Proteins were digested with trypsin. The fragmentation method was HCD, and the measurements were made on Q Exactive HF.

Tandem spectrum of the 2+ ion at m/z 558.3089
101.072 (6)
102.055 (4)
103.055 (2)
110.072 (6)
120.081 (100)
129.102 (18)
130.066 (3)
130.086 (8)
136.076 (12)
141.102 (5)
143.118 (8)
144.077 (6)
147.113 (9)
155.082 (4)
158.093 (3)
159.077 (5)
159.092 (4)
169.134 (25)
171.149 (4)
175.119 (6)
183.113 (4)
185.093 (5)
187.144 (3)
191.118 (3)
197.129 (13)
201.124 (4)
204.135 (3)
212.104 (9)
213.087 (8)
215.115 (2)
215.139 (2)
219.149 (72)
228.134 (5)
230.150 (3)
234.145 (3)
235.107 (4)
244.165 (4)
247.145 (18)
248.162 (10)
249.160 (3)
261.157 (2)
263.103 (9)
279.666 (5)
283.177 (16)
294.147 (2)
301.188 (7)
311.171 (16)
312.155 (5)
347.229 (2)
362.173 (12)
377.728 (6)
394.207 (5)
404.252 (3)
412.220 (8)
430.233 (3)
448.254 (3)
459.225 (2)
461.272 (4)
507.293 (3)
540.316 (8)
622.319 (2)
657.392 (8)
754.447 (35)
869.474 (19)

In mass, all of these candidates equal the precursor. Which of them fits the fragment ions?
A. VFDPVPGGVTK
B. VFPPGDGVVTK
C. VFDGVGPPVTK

Best fit: A

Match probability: 0.99
Peak assignments:
- 120.081: imm(F)
- 129.102: y1-H2O
- 130.086: y1-NH3
- 147.113: y1
- 155.082: PG internal
- 169.134: PV-CO internal
- 183.113: VT-H2O internal
- 185.093: DP-CO internal
- 197.129: PV internal
- 201.124: VT internal
- 212.104: PGG internal
- 213.087: DP internal
- 219.149: a2
- 230.150: y2-H2O
- 235.107: FD-CO internal
- 247.145: b2
- 248.162: y2
- 263.103: FD internal
- 279.666: y6++
- 311.171: VPGG internal
- 312.155: DPV internal
- 347.229: y3
- 362.173: b3
- 377.728: y8++
- 404.252: y4
- 412.220: PGGVT internal
- 459.225: b4
- 461.272: y5
- 507.293: PVPGGV internal
- 540.316: y6-H2O
- 657.392: y7
- 754.447: y8
- 869.474: y9